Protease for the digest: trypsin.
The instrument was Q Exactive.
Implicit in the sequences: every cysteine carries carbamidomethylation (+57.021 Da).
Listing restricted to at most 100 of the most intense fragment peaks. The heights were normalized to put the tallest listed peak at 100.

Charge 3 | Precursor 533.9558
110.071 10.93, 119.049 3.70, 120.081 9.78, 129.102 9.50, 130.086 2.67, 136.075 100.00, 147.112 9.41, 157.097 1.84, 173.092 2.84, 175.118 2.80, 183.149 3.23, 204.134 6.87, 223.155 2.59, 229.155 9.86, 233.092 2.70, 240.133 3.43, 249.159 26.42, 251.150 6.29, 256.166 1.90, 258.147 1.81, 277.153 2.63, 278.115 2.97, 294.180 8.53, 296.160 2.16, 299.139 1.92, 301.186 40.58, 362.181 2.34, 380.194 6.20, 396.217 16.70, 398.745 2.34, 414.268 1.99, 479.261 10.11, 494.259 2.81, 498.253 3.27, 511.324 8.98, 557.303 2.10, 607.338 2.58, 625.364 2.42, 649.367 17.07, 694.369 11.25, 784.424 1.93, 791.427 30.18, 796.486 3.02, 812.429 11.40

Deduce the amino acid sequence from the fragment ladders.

Charge 3+ and m/z 533.9558 put the neutral mass of the precursor at 1598.846 Da.

y series | from C-terminus | start H2O + H+ (19.018):
y1 147.112: +128.094 = K
y2 204.134: +57.022 = G
y3 301.186: +97.052 = P
y4 414.268: +113.082 = L/I
y5 511.324: +97.056 = P
y6 625.364: +114.040 = N
Taking the last y ion from MH+ leaves 974.49 = an open gap

Start at 1.007 (a proton) and follow the b series from the N-terminus:
b2 251.150: +250.143 = perhaps H + L/I (order unknown)
b3 380.194: +129.044 = E
b4 479.261: +99.067 = V
b6 649.367: +170.106 = perhaps A + V, or G + L/I (order unknown)
b7 812.429: +163.062 = Y

b 812.429 plus y 625.364 differs from the neutral mass plus two protons by 163.07 = Y

Partial sequence: (250.143 Da)EV(170.106 Da)YYNPLPGK. Any L could be I.

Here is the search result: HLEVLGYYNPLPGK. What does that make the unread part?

The gap of 250.143 is HL, calculated 250.143.
The gap of 170.106 is LG, calculated 170.106.
Calculated mass 1598.846 Da; observed 1598.846 Da.

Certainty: firm, 99%
Identified fragments: 110.07 [imm H], 129.10 [y1-18], 130.09 [y1-17], 136.08 [imm Y], 147.11 [y1], 204.13 [y2], 223.16 [a2], 240.13 [b4(2+)], 251.15 [b2], 256.17 [y5(2+)], 278.12 [internal-YN], 301.19 [y3], 362.18 [b3-18], 380.19 [b3], 414.27 [y4], 479.26 [b4], 511.32 [y5], 625.36 [y6], 649.37 [b6], 812.43 [b7]